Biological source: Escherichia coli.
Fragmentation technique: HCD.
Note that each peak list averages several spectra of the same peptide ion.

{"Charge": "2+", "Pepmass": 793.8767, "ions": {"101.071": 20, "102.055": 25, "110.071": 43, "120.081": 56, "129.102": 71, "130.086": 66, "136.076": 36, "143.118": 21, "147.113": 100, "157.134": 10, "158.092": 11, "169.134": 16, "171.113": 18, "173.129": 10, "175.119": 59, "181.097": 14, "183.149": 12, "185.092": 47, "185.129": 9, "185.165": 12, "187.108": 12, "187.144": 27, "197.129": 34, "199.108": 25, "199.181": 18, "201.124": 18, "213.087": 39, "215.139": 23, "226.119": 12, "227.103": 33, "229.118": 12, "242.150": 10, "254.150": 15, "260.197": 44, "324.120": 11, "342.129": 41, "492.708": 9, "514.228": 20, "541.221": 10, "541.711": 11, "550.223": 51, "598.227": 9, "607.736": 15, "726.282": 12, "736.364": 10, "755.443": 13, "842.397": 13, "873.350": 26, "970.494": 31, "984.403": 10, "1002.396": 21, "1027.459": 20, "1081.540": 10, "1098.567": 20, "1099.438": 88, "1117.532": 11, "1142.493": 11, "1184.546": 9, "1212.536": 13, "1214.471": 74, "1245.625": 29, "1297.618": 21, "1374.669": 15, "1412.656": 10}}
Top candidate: DPEFQAQFNDLLK with a sodium ion in place of a proton (+21.982 Da) (unlocalised), 99%
Protein match: Tryptophan synthase beta chain (trpB, P0A879)
Identified fragments:
mz,ion
147.113,y1
260.197,y2
970.494,y8
1098.567,y9
1245.625,y10
1374.669,y11
736.364,y12++
213.087,b2
342.129,b3
1214.471,b10
129.102,y1-H2O
130.086,y1-NH3
1081.540,y9-NH3
324.120,b3-H2O
185.092,a2
101.071,imm(Q)
102.055,imm(E)
120.081,imm(F)